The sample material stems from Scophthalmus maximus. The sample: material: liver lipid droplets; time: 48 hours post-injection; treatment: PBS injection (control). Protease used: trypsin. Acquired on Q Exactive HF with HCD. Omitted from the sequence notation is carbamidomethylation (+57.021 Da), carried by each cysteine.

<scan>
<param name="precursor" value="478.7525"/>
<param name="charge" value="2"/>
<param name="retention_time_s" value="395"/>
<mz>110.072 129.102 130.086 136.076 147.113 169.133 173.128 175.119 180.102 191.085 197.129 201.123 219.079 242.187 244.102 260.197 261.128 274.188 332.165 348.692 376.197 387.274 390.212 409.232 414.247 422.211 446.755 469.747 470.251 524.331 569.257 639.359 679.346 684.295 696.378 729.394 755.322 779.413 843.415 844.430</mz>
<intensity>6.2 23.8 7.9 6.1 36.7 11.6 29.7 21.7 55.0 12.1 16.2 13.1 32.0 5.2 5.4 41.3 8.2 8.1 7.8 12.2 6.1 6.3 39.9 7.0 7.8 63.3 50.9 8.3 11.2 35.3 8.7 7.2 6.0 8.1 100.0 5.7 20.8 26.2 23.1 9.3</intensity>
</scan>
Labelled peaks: 175.119: y1 +R, 274.188: y2 +V, 387.274: y3 +L, 524.331: y4 +H, 639.359: y5 +D, 696.378: y6 +G, 348.692: y6^2, 843.415: y7 +M(ox), 422.211: y7^2, 261.128: b2 +IM(ox), 679.346: y6-NH3, 779.413: y7-CH4SO, 390.212: y7-CH4SO^2, 197.129: b2-CH4SO, 446.755: precursor-CH4SO^2, 469.747: precursor-H2O^2, 110.072: H immonium
Possible identities:
1) IM(ox)GDHLVR | 99%
Modifications: oxidation on M2
Explained intensity: 54%
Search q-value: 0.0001
Precursor neutral mass: 955.490 Da
Order not shown by the fragments: none